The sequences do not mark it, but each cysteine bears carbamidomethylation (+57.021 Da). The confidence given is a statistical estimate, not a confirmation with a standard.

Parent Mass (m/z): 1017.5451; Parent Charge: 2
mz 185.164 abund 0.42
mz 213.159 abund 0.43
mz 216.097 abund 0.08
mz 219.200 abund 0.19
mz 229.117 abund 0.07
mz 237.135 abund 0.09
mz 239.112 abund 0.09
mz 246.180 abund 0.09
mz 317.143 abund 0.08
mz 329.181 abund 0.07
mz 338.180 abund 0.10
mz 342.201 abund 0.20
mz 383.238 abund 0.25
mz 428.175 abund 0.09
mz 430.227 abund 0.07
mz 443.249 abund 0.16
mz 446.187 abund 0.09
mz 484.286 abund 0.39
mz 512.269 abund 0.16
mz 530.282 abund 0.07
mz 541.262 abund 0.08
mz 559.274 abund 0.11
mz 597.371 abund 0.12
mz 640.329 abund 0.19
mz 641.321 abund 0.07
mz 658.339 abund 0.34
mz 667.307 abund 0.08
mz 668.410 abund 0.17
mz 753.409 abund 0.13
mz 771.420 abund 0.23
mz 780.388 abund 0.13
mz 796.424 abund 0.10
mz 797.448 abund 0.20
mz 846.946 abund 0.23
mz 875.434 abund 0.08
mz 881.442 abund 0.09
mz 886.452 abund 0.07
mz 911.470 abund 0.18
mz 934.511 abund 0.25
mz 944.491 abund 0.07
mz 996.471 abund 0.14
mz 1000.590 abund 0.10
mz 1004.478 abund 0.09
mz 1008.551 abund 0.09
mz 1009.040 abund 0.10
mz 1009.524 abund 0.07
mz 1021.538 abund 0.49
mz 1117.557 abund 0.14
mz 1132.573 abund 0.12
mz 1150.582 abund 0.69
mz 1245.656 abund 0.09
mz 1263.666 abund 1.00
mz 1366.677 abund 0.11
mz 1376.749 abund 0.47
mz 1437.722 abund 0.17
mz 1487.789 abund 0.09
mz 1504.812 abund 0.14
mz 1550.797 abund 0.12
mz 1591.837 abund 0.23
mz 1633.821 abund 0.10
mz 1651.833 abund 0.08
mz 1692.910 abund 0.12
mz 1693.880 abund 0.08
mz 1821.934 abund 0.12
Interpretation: IVETSQIIESHEAITHVK 0.99
Molecular formula: C89H148N24O30
Intensity explained: 85%
Bond coverage: 16 of 17
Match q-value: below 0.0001
Protein match: Titin (sls, Q9I7U4)
Residues: 7574-7591
Species: Drosophila melanogaster
Residues the ladder does not order: I1-V2
Fragment ions:
185.16 a2
213.16 b2
216.10 SQ internal
229.12 VE internal
237.14 HV internal
239.11 TH internal
246.18 y2
317.14 TSQ internal
329.18 SQI internal
338.18 THV internal
342.20 b3
383.24 y3
430.23 TSQI internal
443.25 b4
446.19 ETSQ internal
484.29 y4
512.27 b5-H2O
530.28 b5
597.37 y5
640.33 b6-H2O
641.32 b6-NH3
658.34 b6
668.41 y6
753.41 b7-H2O
771.42 b7
796.42 y14++
797.45 y7
846.95 y15++
886.45 b16-NH3++
911.47 y16++
934.51 y8
944.49 b17++
1009.04 prec-NH3++
1021.54 y9
1132.57 y10-H2O
1150.58 y10
1245.66 y11-H2O
1263.67 y11
1366.68 b12
1376.75 y12
1437.72 b13
1487.79 y13-NH3
1504.81 y13
1550.80 b14
1591.84 y14
1633.82 b15-H2O
1651.83 b15
1821.93 y16

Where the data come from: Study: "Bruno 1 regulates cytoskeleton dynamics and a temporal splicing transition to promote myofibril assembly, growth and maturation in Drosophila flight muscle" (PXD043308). Organism(s): Drosophila melanogaster. Proteolysis was carried out with trypsin. These are HCD spectra acquired on Q Exactive HF.